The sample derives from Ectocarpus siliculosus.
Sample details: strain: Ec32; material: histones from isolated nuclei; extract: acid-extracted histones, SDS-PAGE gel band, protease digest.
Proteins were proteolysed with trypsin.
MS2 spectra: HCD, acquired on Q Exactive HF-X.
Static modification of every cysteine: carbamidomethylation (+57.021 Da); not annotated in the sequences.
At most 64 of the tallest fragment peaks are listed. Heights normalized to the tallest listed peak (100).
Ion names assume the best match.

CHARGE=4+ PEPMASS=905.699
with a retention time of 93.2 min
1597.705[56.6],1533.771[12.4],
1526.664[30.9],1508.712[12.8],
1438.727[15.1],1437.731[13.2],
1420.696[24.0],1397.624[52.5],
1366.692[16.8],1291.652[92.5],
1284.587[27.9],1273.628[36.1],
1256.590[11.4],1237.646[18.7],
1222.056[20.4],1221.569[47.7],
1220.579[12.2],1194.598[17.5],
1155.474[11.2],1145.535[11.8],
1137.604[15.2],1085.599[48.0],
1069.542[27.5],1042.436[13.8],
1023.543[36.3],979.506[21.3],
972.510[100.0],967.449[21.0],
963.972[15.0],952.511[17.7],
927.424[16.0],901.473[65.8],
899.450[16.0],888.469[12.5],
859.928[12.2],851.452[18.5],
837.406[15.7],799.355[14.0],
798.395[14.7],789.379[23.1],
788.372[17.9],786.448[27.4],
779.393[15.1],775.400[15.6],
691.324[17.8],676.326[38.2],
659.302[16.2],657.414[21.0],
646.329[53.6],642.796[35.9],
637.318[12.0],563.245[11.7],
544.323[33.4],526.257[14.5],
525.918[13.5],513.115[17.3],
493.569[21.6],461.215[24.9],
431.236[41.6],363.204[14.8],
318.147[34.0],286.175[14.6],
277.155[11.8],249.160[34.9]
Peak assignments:
318.147	b3
363.204	int. PPPA
431.236	int. HPVP
637.318	y12-H2O++
642.796	b12++
646.329	y12++
691.324	b13++
779.393	y6
788.372	b15++
979.506	y8
1194.598	y11
1220.579	b12-CH4SO
1256.590	a12
1284.587	b12
1291.652	y12
1420.696	y13-H2O
1438.727	y13
Top candidate: M(ox)GLPGM(ox)GFQHPVPPPPPPPAFFPGSASLFEQLDK
Estimated confidence: 0.90
Other possibilities: none close
Modified residues: oxidation on M1 and oxidation on M6
Theoretical neutral mass: 3618.7680 Da
Explained intensity: 29%
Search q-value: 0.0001
Organism: Ectocarpus siliculosus
Precursor neutral mass: 3618.767 Da